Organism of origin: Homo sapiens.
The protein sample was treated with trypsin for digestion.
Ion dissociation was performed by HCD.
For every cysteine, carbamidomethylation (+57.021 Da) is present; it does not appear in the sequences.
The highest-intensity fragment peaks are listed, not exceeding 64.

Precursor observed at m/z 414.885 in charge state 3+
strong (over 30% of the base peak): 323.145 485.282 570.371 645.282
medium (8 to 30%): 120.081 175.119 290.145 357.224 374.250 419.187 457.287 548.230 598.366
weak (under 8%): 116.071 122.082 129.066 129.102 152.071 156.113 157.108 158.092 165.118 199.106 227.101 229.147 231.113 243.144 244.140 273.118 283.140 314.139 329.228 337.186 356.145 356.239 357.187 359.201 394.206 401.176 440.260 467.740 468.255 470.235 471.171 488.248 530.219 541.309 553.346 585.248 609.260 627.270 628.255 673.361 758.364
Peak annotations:
y5+: 645.28
b4+: 485.28
y5++: 323.15
a5+: 570.37
b3+: 357.22
y4+: 548.23
y1+: 175.12
a4+: 457.29
b5+: 598.37
y3+: 419.19
y2+: 290.15
b4++: 243.14
a3+: 329.23
internal-PE-CO: 199.11
internal-PE: 227.10
y4-H2O+: 530.22
y5-NH3+: 628.26
b2+: 244.14
internal-PEED: 471.17
b4-NH3+: 468.26
internal-PEE: 356.15
y6+: 758.36
y5-H2O+: 627.27
y1-NH3+: 158.09
y5-H2O++: 314.14
y2-NH3+: 273.12
y3-H2O+: 401.18
y1-H2O+: 157.11
Match: RSIQIPEEDR
Estimated probability: 99%
Formula: C51H87N17O19
Share of listed intensity explained: 85%
From protein: Vascular endothelial growth factor D (VEGFD, O43915)
Position in protein: 205-214
Species: Homo sapiens
Neutral mass: 1241.633 Da